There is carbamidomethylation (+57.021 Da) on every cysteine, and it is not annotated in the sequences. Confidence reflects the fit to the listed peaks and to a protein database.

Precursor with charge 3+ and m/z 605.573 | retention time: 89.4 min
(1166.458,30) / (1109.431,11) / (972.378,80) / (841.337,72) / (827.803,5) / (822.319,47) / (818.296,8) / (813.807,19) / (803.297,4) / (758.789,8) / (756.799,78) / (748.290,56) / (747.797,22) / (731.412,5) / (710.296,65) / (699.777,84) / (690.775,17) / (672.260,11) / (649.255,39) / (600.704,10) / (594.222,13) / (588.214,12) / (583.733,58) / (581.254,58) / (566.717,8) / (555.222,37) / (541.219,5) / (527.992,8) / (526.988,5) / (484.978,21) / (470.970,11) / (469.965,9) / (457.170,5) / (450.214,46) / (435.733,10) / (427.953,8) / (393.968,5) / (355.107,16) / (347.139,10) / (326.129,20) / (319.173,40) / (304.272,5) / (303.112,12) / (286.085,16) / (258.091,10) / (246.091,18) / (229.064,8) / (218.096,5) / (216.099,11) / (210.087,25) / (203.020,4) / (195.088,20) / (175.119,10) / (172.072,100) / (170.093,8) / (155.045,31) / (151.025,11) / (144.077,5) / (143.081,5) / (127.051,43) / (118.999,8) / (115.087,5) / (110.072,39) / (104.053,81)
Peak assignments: 175.119 is y1 +R, 319.173 is y3 +GS, 450.214 is y4 +M, 581.254 is y5 +M, 710.296 is y6 +E, 841.337 is y7 +M, 972.378 is y8 +M, 1109.431 is y9 +H, 555.222 is y9(2+), 1166.458 is y10 +G, 583.733 is y10(2+), 699.777 is y12(2+) +TM, 756.799 is y13(2+) +N, 822.319 is y14(2+) +M, 172.072 is b2 +GN, 303.112 is b3 +M, 347.139 is y6-NH3(2+), 690.775 is y12-H2O(2+), 747.797 is y13-H2O(2+), 748.290 is y13-NH3(2+), 813.807 is y14-NH3(2+), 155.045 is b2-NH3, 286.085 is b3-NH3, 144.077 is a2, 195.088 is internal GH, 216.099 is internal NT, 218.096 is internal NM-CO, 246.091 is internal NM, 326.129 is internal MGH, 457.170 is internal MGHM, 104.053 is Imm-M, 110.072 is Imm-H
Top candidate: GNMNTMGHMMEMMGSR (prob. 99%)
Mods: none
Molecular formula: C68H115N23O23S6
Calculated monoisotopic mass: 1813.6860 Da
Explained intensity: 77%
From protein: Cyclic AMP-responsive element-binding protein 5 (CREB5, Q02930)
Residues: 250-265
Protein's organism: Homo sapiens
Observed mass: 1813.697 Da

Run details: This sample is of Homo sapiens origin. Experimental condition: strain: U2OS; material: cells; method: Q Exactive HF. Fragment ions were generated by HCD.